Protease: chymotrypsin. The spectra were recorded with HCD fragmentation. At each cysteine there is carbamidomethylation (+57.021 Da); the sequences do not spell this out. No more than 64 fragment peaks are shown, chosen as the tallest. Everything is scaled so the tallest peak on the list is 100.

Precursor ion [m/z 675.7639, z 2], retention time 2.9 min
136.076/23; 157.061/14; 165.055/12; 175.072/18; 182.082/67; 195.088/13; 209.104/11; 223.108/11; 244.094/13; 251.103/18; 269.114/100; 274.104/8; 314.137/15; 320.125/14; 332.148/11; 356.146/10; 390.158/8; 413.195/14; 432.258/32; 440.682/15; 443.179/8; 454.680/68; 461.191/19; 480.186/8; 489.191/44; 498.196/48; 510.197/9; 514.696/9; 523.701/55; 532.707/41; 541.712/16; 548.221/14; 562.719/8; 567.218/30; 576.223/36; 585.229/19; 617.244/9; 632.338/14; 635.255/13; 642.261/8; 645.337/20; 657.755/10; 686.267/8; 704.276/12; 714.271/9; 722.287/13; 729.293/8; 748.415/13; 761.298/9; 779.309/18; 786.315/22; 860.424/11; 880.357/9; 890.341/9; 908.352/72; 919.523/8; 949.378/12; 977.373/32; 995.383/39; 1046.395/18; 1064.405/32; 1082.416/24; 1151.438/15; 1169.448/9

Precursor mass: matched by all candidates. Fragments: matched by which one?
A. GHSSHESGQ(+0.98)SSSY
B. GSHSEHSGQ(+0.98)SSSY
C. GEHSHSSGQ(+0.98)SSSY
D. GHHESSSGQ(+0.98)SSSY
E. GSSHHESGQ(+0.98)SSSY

Option D. How many b and y ions does each candidate match? 17 for A, 16 for B, 17 for C, 21 for D and 16 for E.

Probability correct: 99%
Ions assigned: 136.076 Y immonium; 157.061 int SS-H2O; 175.072 int SS; 182.082 y1; 195.088 b2; 251.103 y2-H2O; 269.114 y2; 274.104 int SGQ(+0.98); 314.137 b3-H2O; 332.148 b3; 356.146 y3; 390.158 b8^2+; 443.179 y4; 454.680 b9^2+; 461.191 b4; 489.191 b10-H2O^2+; 498.196 b10^2+; 532.707 b11-H2O^2+; 541.712 b11^2+; 548.221 b5; 576.223 b12-H2O^2+; 585.229 b12^2+; 617.244 b6-H2O; 635.255 b6; 704.276 b7-H2O; 722.287 b7; 761.298 b8-H2O; 779.309 b8; 880.357 a9; 890.341 y9; 908.352 b9; 977.373 b10-H2O; 995.383 b10; 1064.405 b11-H2O; 1082.416 b11; 1151.438 b12-H2O; 1169.448 b12